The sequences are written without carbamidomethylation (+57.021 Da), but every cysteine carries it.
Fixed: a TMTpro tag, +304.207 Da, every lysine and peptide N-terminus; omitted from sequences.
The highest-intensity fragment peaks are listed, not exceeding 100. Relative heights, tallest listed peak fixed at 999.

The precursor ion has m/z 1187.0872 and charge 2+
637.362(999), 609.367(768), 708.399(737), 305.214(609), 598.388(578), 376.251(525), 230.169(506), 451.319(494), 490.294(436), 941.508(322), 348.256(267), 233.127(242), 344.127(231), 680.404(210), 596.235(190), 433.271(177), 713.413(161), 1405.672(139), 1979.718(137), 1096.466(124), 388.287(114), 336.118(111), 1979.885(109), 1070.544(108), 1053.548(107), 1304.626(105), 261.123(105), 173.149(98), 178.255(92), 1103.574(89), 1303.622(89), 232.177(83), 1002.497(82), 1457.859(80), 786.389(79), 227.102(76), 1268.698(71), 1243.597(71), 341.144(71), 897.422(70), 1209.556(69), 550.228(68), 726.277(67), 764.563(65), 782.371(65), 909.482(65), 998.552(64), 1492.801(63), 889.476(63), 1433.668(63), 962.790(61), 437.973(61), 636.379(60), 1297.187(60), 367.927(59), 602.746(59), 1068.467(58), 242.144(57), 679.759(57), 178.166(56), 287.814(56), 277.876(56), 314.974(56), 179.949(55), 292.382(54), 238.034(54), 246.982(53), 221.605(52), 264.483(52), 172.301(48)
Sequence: AGGFAPYYGDEPMDFK (confidence 0.99)
Precursor mass error: -1.9 ppm; Matched intensity: 67%; Protein: Collagen alpha-1(III) chain (COL3A1, P02461)
Fragment annotation:
EP internal	227.10
PY-CO internal	233.13
PY internal	261.12
tag ion	305.21
YGD internal	336.12
PMD internal	344.13
a1	348.26
b1	376.25
b2	433.27
y1	451.32
b3	490.29
PYYGD internal	596.24
y2	598.39
a4	609.37
b4	637.36
a5	680.40
b5	708.40
y3	713.41
y5	941.51
y6	1070.54
b10	1303.62
b10 isotope	1304.63
y9	1405.67

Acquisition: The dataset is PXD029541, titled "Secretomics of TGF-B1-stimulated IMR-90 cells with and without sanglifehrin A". Sample source (organism): Homo sapiens. The sample: strain: IMR-90; material: lung fibroblast culture supernatant (secretome); method: TMT multiplexed, Orbitrap Fusion Lumos; extract: tryptic peptides. Cleaved with trypsin.